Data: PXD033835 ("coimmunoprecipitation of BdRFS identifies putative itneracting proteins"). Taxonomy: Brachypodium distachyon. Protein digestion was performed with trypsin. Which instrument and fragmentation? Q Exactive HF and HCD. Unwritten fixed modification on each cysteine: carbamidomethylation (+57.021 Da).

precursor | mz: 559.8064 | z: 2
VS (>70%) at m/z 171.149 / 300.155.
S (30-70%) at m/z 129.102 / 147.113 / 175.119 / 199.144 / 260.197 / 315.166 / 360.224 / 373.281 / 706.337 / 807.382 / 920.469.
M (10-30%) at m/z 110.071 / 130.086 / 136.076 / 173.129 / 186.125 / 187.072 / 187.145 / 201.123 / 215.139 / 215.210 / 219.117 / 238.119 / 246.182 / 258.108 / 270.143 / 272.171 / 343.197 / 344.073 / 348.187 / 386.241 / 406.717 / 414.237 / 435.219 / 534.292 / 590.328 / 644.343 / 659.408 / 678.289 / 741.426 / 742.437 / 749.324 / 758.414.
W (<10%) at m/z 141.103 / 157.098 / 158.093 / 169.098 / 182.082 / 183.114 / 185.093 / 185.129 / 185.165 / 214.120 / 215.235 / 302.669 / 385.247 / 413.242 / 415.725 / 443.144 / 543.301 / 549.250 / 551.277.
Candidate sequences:
1) VVITGDVSNSK (99%)
Chemical formula: C47H83N13O18
Calculated monoisotopic mass: 1117.5979 Da
Mass error: +0.3 ppm
Intensity explained: 33%
Backbone bonds with an ion: 7 of 10
Source protein: 2-isopropylmalate synthase (LOC100832390, I1IUJ8)
Position in protein: 564-574
Taxon: Brachypodium distachyon
Residues the ladder does not order: G5-D6, N9-S10
Interpreted peaks: 171.149 a2, 199.144 b2, 129.102 y1-H2O, 147.113 y1, 807.382 y8, 920.469 y9, 706.337 y7, 435.219 y4, 130.086 y1-NH3, 534.292 y5, 348.187 y3